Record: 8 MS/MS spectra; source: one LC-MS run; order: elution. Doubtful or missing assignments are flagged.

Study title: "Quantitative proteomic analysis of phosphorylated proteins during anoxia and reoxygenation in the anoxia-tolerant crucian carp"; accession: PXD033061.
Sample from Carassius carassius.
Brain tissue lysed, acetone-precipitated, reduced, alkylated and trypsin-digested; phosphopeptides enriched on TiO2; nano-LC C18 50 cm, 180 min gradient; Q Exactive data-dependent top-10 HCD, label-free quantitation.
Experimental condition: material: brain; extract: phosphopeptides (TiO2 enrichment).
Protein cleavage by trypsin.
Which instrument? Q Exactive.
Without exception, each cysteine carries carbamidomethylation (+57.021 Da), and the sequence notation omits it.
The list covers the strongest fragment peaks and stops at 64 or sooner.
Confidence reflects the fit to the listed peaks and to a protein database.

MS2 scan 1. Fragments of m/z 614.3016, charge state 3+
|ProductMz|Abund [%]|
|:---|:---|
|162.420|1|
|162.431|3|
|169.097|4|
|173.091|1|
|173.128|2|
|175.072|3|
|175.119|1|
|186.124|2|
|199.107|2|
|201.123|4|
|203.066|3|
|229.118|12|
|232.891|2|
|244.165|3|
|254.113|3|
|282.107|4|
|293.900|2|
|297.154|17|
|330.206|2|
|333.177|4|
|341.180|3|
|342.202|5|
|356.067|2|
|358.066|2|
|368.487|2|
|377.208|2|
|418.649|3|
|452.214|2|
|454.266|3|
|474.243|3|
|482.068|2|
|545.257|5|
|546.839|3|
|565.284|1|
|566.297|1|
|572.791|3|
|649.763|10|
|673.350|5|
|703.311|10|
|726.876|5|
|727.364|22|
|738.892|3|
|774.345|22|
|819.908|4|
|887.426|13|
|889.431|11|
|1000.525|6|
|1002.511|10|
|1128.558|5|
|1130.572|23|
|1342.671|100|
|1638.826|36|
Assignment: DSPAQPTAAITDKPDGEK (fairly confident, 90%)
PTMs: none
Theoretical neutral mass: 1839.8850 Da
Measured neutral mass: 1839.883 Da
Annotated peaks: 169.10 is internal-PA | 173.09 is internal-TA | 175.07 is a2 | 199.11 is internal-PT | 203.07 is b2 | 282.11 is b3-H2O | 297.15 is internal-PAQ | 333.18 is y3 | 341.18 is internal-DKP | 454.27 is internal-PTAAI | 545.26 is y5 | 572.79 is y11^2 | 673.35 is y6 | 726.88 is y14-H2O^2 | 727.36 is y14-NH3^2 | 819.91 is y16^2 | 889.43 is y8 | 1002.51 is y9 | 1342.67 is y13 | 1638.83 is y16

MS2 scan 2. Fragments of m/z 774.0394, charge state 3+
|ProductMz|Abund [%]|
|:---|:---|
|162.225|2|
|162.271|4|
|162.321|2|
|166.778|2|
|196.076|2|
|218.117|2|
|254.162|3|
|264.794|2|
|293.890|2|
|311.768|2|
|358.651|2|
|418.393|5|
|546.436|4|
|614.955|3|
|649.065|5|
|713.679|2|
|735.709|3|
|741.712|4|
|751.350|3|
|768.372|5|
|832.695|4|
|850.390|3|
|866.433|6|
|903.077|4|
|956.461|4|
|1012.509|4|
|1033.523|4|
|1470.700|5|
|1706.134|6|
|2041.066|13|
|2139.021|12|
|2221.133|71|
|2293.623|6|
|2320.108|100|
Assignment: RPPAS(+79.97)PTRPNRPTDSSLLDY (leaning, 80%) or other (doubtful, 20%)
Measured neutral mass: 2319.096 Da
Annotated peaks: 254.16 is b2 | 768.37 is precursor-NH3^3 | 866.43 is y15^2 | 1012.51 is b18^2 | 1033.52 is y19-H3PO4^2 | 2041.07 is b19-H3PO4 | 2139.02 is b19 | 2320.11 is precursor

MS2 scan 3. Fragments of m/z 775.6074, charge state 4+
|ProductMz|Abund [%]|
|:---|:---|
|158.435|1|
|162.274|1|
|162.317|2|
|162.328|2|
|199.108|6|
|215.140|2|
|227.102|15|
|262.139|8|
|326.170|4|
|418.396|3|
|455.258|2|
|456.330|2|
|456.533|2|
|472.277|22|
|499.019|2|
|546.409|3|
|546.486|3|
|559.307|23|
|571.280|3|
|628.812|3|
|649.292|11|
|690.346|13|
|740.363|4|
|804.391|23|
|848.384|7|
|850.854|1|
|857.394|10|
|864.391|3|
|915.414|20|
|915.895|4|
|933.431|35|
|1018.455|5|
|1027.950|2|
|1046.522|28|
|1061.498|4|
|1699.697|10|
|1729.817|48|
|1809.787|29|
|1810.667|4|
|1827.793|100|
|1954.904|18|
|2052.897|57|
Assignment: KTPEGSAS(+79.97)PVQGQHGATNPELENMSPLDK (tentative, 55%) or KT(+79.97)PEGSASPVQGQHGATNPELENMSPLDK (doubtful, 20%) or KTPEGS(+79.97)ASPVQGQHGATNPELENMSPLDK (doubtful, 10%) or other (doubtful, 15%)
Too few site-determining ions to place the modification firmly.
Measured neutral mass: 3098.400 Da
Annotated peaks, taking the likeliest candidate: 199.11 is internal-TP | 227.10 is internal-PE | 262.14 is y2 | 326.17 is internal-PLD | 472.28 is y4 | 559.31 is y5 | 690.35 is y6 | 740.36 is b8-H3PO4 | 804.39 is y7 | 848.38 is b17-H2O^2 | 857.39 is b17^2 | 915.41 is y8-H2O | 933.43 is y8 | 1018.46 is b20-H2O^2 | 1046.52 is y9 | 1729.82 is b18-H3PO4 | 1809.79 is b18-H2O | 1827.79 is b18

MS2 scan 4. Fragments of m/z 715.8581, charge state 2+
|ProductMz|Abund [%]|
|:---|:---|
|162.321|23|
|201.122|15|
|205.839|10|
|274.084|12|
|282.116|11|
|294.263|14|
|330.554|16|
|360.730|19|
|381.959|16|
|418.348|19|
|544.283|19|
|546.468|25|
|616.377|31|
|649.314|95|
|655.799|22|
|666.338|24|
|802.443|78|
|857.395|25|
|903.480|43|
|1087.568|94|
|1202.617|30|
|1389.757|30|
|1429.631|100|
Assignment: EVDPSTGELQSLR (fairly confident, 90%)
PTMs: none
Theoretical neutral mass: 1429.7049 Da
Measured neutral mass: 1429.702 Da
Annotated peaks: 201.12 is a2 | 544.28 is y10^2 | 616.38 is y5 | 802.44 is y7 | 903.48 is y8 | 1087.57 is y10 | 1202.62 is y11

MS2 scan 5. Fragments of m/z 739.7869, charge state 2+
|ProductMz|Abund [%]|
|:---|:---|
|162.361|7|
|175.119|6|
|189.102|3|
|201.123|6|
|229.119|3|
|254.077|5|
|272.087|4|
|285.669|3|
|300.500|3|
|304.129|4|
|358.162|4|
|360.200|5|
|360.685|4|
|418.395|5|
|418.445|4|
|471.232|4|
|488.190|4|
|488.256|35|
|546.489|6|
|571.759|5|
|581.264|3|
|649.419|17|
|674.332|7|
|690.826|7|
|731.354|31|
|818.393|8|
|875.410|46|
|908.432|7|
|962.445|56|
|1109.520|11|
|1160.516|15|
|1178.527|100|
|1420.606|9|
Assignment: DSS(+79.97)FSGSGWGAGQR (tentative, 55%) or DS(+79.97)SFSGSGWGAGQR (tentative, 45%)
Too few site-determining ions to place the modification firmly.
Measured neutral mass: 1477.559 Da
Annotated peaks, taking the likeliest candidate: 175.12 is y1 | 272.09 is b3-H3PO4 | 360.20 is y3 | 471.23 is y5-NH3 | 488.26 is y5 | 674.33 is y6 | 731.35 is y7 | 818.39 is y8 | 875.41 is y9 | 962.45 is y10 | 1109.52 is y11 | 1178.53 is y12-H3PO4

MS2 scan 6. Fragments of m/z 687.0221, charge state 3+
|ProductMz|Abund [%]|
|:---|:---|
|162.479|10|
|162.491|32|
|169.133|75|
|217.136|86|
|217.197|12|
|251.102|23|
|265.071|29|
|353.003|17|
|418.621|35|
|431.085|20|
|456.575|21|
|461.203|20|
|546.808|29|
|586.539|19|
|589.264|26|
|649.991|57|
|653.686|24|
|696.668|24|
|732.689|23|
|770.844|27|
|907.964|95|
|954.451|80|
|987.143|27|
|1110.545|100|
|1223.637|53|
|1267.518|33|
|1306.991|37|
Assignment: IMDYSLLLGVHNIDQAEK (tentative, 60%) or other (tentative, 40%)
Measured neutral mass: 2058.044 Da
Annotated peaks: 217.14 is a2 | 251.10 is internal-YS | 907.96 is y16^2 | 954.45 is y8 | 1110.55 is y10 | 1223.64 is y11

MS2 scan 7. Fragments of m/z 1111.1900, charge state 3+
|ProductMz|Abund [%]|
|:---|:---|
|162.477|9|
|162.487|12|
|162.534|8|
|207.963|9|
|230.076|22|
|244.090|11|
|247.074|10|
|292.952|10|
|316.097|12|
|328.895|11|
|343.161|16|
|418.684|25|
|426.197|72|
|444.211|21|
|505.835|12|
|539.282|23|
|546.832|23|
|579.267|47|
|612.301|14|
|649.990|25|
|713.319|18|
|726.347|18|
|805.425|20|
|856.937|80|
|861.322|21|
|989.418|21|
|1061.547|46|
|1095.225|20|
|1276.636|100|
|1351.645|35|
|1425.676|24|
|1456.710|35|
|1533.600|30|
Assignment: MDSSPIFDQEPKDEPPELSQGQALLSESEK (tentative, 60%) or other (tentative, 40%)
Measured neutral mass: 3330.548 Da
Annotated peaks: 247.07 is b2 | 316.10 is b3-H2O | 612.30 is internal-PELSQG | 805.43 is y7 | 856.94 is y16^2 | 1061.55 is y10 | 1276.64 is y12

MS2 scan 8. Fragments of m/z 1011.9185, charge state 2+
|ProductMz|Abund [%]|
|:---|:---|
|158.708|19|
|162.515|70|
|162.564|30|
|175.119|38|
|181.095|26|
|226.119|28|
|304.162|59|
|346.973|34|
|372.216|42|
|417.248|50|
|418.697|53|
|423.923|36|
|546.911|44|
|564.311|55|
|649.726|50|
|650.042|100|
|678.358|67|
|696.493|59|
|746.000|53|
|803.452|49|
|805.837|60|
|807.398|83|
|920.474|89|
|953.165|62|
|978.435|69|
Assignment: (-17.03)-QPPQDS(+79.97)EEELENFIER (fairly confident, 90%)
PTMs: cyclisation to pyroglutamate on the N-terminus and phosphorylation on S6
Theoretical neutral mass: 2021.8255 Da
Measured neutral mass: 2021.822 Da
Annotated peaks: 175.12 is y1 | 181.10 is a2 | 304.16 is y2 | 417.25 is y3 | 564.31 is y4 | 678.36 is y5 | 807.40 is y6 | 920.47 is y7